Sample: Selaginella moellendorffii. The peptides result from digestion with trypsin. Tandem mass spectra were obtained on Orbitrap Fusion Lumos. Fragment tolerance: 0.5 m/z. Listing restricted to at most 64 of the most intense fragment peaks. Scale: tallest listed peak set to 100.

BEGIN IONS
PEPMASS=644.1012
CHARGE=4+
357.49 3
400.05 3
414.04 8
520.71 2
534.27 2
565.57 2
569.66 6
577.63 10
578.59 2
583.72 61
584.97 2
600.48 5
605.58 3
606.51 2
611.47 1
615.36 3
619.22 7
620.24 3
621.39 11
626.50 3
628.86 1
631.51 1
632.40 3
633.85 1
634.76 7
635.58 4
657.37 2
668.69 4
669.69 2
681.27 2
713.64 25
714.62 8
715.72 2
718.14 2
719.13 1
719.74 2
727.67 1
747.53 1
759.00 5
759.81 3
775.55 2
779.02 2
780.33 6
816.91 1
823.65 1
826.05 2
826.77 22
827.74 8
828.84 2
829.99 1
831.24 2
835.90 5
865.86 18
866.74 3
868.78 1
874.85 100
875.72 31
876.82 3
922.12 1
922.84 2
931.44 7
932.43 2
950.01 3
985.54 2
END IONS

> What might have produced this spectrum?
DKGVSLLLPTDVVVADKFAADANSK - 99%

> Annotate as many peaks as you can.
605.58 y6 | 619.22 y12++ | 668.69 y13++ | 874.85 y17++ | 583.72 y17+++ | 931.44 y18++ | 621.39 y18+++ | 600.48 b6 | 713.64 b7 | 826.77 b8 | 865.86 y17-H2O++ | 577.63 y17-H2O+++ | 606.51 y6 isotope | 714.62 b7 isotope | 827.74 b8 isotope

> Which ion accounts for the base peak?
m/z 874.85 = y17++; the last 17 residues (PTDVVVADKFAADANSK), charge 2+.

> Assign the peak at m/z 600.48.
The ion b6 accounts for m/z 600.48: the first 6 residues (DKGVSL), charge 1+.

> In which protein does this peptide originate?
Phosphoglycerate kinase (SELMODRAFT_267533, D8RLH8), residues 325 to 349 (other genes whose proteins hold it: 1).

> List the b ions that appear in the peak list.
b6, b7 and b8.